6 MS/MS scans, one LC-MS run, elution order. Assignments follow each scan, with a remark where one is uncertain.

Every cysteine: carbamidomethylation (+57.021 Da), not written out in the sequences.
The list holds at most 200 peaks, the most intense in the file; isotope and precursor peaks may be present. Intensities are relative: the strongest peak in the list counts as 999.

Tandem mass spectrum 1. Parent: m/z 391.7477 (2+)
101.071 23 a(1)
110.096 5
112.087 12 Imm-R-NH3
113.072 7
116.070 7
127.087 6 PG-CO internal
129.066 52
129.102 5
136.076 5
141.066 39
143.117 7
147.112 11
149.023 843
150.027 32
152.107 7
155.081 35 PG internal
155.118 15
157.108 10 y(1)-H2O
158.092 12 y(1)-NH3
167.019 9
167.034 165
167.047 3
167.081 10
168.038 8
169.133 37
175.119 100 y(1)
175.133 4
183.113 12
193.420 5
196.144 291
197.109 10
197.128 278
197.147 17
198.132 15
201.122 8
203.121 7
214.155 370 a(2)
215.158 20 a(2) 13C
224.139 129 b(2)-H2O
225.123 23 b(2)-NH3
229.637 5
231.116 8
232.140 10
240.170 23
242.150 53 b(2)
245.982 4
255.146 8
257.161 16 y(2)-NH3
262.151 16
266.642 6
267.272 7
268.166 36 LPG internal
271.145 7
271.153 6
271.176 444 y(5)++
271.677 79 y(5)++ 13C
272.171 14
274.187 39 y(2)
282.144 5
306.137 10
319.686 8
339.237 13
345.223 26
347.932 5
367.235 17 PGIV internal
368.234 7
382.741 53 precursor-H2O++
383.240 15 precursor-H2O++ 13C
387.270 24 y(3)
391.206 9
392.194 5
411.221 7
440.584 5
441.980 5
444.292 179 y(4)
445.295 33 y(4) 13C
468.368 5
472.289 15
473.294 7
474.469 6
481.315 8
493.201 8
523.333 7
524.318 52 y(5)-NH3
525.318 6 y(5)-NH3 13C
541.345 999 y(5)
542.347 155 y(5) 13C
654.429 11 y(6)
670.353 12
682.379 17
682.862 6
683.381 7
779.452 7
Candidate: QLPGIVR
Confidence in the match: almost certain, 99%
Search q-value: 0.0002
Source protein: Ribosomal protein L15 (AXG93_1130s1390, A0A176VJD1)

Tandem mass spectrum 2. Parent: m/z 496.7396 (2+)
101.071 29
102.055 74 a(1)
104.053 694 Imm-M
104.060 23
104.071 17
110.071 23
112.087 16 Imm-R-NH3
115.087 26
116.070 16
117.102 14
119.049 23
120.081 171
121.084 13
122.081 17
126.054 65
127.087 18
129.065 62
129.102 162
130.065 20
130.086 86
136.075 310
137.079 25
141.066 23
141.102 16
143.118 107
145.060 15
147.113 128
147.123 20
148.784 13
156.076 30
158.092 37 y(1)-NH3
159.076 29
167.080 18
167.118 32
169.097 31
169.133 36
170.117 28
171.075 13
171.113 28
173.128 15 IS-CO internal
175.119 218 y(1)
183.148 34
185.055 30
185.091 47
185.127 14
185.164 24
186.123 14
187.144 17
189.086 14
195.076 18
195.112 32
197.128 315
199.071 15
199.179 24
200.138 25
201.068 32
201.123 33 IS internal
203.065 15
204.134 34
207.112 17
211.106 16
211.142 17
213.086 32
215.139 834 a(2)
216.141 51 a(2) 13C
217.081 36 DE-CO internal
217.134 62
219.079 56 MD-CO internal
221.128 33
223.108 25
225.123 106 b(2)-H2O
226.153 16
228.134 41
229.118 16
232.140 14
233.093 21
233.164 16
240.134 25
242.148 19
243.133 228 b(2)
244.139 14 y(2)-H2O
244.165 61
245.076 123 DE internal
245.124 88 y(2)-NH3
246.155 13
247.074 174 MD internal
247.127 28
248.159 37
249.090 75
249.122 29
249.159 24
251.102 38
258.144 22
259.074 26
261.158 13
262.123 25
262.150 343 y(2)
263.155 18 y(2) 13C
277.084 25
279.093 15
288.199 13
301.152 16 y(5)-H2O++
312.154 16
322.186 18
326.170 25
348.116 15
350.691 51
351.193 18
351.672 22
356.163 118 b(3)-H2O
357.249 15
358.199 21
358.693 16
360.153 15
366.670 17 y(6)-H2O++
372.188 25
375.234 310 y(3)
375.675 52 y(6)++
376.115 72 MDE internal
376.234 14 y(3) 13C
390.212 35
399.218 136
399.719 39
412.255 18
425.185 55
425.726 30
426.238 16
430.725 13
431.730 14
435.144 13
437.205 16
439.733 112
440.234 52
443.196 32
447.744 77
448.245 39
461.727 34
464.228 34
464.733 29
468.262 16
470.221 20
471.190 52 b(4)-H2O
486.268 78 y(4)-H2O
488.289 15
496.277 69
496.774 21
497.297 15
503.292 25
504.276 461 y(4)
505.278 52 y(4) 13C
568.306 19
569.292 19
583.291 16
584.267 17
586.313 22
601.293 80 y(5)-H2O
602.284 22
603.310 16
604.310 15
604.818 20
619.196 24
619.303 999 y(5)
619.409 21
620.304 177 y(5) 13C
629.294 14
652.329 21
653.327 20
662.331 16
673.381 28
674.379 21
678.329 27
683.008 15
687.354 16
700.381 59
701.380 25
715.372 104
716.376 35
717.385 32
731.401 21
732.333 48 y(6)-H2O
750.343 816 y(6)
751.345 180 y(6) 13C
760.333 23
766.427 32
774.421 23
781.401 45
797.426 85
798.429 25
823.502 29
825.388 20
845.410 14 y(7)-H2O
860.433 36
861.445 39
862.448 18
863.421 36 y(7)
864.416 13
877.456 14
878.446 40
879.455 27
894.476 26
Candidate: ELMDEISR
Confidence in the match: almost certain, 99%
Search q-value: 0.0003
Source protein: phosphoenolpyruvate carboxylase (AXG93_2442s1010, A0A176VE82)

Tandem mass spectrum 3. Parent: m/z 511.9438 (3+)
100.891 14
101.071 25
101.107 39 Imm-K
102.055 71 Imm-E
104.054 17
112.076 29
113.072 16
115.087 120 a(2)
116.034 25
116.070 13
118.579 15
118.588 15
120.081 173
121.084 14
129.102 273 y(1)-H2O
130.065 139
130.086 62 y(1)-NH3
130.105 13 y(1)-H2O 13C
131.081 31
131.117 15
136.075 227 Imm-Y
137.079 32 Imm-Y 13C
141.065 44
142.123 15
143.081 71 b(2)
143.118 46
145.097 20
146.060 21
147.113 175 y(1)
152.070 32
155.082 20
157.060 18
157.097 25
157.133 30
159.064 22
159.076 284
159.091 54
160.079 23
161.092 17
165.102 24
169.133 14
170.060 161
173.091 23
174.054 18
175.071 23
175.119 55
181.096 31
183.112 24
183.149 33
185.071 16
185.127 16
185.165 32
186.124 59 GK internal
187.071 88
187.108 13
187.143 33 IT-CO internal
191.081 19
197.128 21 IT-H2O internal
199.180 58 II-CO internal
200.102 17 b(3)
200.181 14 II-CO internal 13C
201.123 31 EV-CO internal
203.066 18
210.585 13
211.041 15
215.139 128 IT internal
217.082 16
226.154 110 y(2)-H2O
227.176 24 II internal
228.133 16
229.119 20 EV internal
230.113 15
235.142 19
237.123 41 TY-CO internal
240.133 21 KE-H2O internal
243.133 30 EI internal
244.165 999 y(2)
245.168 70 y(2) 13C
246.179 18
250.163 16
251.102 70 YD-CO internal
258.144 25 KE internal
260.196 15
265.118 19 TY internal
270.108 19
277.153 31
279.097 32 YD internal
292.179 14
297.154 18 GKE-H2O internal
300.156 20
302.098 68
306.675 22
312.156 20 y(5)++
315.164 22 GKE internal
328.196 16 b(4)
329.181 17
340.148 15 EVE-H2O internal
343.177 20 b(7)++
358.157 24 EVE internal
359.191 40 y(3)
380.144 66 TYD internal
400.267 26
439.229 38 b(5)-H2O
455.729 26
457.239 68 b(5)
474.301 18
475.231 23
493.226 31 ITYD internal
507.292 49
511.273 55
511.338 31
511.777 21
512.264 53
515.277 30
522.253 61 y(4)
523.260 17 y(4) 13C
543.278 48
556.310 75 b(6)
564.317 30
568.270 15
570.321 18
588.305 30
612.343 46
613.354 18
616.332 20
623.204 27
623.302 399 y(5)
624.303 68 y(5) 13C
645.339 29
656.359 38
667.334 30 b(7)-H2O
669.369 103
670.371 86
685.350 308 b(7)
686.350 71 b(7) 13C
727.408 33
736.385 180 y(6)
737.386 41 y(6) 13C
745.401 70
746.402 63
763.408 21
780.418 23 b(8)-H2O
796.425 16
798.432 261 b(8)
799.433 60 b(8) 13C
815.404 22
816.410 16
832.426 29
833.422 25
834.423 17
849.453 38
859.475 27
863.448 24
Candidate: AAGKEVEIITYDPK
Confidence in the match: almost certain, 99%
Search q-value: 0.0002

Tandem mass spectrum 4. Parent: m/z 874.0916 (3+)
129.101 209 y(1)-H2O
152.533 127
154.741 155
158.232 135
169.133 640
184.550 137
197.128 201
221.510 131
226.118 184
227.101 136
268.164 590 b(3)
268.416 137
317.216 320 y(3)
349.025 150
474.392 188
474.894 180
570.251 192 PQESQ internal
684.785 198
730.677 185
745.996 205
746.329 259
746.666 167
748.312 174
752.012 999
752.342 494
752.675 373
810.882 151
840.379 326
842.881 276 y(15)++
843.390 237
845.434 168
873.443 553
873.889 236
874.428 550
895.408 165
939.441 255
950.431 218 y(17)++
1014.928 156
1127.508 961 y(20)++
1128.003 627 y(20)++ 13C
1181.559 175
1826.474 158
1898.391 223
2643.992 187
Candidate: GLPVPQESQPIDDDHM[Oxidation]KDVADGIK
Confidence in the match: about even, 60%

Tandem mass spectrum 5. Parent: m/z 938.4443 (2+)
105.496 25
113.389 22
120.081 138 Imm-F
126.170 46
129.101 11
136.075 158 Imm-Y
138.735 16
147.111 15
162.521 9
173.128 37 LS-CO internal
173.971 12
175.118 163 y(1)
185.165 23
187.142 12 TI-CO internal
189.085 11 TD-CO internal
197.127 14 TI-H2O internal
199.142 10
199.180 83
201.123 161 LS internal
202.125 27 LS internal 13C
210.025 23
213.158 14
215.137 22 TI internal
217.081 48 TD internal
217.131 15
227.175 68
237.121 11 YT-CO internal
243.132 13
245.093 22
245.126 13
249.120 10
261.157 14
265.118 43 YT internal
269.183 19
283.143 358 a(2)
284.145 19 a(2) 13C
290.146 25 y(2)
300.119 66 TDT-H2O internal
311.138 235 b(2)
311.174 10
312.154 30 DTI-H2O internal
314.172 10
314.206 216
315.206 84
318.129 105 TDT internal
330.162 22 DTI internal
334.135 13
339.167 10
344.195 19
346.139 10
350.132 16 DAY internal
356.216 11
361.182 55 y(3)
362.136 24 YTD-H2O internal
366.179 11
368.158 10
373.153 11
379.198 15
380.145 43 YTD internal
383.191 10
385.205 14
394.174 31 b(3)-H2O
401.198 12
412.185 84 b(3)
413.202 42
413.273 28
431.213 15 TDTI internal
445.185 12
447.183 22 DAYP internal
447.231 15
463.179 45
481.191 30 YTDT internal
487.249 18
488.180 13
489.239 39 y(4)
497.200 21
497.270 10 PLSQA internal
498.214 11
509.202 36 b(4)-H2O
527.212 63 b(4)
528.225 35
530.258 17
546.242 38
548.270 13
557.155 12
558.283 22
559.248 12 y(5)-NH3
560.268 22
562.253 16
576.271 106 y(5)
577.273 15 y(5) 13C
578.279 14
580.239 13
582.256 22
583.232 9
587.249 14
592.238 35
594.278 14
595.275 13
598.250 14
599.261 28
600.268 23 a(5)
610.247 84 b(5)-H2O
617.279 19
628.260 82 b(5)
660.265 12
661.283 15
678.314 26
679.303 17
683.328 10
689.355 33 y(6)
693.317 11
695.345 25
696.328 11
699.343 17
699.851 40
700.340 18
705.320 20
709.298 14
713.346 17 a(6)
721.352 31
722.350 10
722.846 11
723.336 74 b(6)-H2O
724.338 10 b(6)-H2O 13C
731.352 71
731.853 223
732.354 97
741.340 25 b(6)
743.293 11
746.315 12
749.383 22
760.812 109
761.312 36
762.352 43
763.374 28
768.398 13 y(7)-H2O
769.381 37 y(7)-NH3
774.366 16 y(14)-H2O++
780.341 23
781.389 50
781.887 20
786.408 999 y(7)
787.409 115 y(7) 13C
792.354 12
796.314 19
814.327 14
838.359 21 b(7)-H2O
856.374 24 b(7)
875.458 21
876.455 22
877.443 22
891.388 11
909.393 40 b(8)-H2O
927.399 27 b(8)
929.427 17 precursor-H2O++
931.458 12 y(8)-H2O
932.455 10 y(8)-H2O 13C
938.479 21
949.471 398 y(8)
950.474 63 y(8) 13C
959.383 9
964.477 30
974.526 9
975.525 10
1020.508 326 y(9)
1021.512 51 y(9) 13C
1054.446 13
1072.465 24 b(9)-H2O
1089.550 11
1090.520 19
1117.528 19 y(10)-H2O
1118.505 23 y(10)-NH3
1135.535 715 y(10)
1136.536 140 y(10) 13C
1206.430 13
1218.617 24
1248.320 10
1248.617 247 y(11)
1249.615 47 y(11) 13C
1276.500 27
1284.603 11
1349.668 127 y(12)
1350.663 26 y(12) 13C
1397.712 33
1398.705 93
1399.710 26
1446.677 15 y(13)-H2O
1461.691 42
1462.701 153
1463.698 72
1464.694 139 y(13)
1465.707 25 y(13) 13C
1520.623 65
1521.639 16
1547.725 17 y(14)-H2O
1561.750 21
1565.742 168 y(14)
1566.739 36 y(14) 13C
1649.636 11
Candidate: FYTDTIDAYPLSQADR
Confidence in the match: almost certain, 99%
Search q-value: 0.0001
Source protein: Amidohydrolase-related domain-containing protein (Mp_7g01790, A0AAF6BV55)

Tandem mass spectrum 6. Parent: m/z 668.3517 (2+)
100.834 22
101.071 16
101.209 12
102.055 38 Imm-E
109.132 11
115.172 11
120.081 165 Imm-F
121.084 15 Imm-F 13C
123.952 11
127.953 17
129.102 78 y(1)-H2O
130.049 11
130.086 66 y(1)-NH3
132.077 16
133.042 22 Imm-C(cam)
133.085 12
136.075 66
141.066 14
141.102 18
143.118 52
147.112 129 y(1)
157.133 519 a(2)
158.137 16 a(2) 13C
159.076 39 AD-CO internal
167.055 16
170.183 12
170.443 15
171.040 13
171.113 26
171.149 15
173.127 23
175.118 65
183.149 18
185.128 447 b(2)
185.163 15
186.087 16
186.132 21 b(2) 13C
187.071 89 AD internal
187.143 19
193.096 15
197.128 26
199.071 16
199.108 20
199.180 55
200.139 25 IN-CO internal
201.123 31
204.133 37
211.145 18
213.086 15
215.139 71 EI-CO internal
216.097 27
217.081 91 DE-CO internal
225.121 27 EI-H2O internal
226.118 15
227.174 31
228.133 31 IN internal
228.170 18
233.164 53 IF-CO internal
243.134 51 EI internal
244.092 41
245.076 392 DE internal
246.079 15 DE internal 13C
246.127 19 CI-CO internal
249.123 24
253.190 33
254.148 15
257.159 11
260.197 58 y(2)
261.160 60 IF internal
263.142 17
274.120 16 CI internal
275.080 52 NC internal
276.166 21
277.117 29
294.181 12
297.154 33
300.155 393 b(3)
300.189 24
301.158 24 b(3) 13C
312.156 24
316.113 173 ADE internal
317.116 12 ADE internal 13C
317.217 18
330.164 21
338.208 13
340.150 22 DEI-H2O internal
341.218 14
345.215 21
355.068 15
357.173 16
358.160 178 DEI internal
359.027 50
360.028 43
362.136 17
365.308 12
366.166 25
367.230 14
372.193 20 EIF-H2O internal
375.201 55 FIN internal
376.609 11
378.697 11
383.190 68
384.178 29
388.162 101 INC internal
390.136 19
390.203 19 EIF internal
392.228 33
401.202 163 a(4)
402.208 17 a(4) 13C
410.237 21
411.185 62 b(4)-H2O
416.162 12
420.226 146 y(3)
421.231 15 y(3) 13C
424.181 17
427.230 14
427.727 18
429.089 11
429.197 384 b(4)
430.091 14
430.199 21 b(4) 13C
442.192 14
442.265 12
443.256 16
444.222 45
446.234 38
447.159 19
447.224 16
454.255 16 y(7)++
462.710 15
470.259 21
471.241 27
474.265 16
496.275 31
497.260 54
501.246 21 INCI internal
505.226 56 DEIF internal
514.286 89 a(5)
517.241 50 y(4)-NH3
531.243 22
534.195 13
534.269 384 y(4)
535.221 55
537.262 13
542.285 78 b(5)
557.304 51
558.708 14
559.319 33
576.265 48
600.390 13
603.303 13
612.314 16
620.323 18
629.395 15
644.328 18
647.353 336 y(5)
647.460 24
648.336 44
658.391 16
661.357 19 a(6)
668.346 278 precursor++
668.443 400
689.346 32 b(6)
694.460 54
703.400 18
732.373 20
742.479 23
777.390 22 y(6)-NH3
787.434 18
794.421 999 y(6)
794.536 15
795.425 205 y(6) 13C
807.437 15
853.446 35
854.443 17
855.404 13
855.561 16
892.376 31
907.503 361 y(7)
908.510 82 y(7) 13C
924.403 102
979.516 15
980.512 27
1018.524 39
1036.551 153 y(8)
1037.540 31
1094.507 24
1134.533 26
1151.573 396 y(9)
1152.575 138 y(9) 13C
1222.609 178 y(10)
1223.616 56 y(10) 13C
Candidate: LADEIFINCIK
Confidence in the match: almost certain, 99%
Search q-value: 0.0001
Source protein: GMP synthase [glutamine-hydrolyzing] (AXG93_1200s1670, A0A176WLP6)

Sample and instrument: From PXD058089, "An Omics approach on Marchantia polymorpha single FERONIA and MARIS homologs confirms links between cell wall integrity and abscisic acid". Sample organism: Marchantia polymorpha. The sample: run type: fraction series; material: thallus with rhizoids; pooled conditions: Tak-1, Tak-2, Mpfer-1, Mpmri-1; extract: strong cation exchange fractionation; fraction: SCX fraction 6. Enzyme: trypsin. Recorded with HCD fragmentation (instrument: Q Exactive Plus).